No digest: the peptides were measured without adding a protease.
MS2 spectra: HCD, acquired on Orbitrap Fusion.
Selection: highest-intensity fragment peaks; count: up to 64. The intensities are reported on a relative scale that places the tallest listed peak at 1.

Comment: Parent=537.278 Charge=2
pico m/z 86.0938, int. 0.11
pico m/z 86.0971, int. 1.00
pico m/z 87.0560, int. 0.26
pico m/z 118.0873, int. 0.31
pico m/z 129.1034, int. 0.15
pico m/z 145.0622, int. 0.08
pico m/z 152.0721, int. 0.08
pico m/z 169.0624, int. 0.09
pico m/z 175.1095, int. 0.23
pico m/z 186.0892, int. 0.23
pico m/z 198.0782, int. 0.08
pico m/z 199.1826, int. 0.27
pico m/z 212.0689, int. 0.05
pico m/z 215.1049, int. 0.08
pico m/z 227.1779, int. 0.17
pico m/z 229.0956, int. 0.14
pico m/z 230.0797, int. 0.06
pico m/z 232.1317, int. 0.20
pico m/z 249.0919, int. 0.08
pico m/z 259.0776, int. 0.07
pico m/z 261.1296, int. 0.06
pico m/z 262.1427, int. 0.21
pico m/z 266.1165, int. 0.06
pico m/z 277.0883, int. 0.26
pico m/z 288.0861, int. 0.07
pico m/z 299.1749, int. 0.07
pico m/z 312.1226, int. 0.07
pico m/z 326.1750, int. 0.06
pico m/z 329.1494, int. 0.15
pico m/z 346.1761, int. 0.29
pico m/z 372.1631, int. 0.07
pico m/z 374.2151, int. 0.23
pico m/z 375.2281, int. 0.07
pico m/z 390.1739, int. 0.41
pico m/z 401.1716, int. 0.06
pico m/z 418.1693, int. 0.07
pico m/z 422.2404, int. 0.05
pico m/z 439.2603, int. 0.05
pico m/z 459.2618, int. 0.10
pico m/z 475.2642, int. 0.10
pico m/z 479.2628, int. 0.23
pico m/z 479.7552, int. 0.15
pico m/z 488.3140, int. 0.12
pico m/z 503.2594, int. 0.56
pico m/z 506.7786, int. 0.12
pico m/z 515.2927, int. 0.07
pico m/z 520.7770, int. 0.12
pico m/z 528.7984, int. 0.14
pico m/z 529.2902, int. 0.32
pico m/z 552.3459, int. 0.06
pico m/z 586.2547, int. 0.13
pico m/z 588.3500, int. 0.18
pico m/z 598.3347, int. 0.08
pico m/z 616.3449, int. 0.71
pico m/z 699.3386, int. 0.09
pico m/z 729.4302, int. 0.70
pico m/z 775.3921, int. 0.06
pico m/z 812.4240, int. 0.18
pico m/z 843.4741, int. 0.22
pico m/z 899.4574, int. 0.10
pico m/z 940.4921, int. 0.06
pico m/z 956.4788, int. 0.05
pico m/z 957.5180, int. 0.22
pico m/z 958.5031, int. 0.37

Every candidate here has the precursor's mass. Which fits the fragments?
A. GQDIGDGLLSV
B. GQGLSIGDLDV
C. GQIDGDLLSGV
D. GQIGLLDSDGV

Candidate C, GQIDGDLLSGV. In terms of matched b and y ions, the counts are 5 for A, 3 for B, 13 for C and 7 for D.

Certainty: 99%
Annotated peaks: Imm-L/I at 86.0971; y1 at 118.0873; b2-NH3 at 169.0624; y2 at 175.1095; b2 at 186.0892; y3 at 262.1427; int(DGD) at 288.0861; b3 at 299.1749; y4 at 375.2281; int(IDGD) at 401.1716; y5 at 488.3140; b6 at 586.2547; b7 at 699.3386; y8 at 775.3921; b8 at 812.4240; b9 at 899.4574; b10 at 956.4788
Probably mixed in: LIM[+15.9949]ELINNV/2 at m/z 537.80, with b2 at 227.1779; y2 at 232.1317; y3 at 346.1761; b3 at 374.2151; y4 at 459.2618; b4 at 503.2594; b5 at 616.3449; b6 at 729.4302; b7 at 843.4741; b8 at 957.5180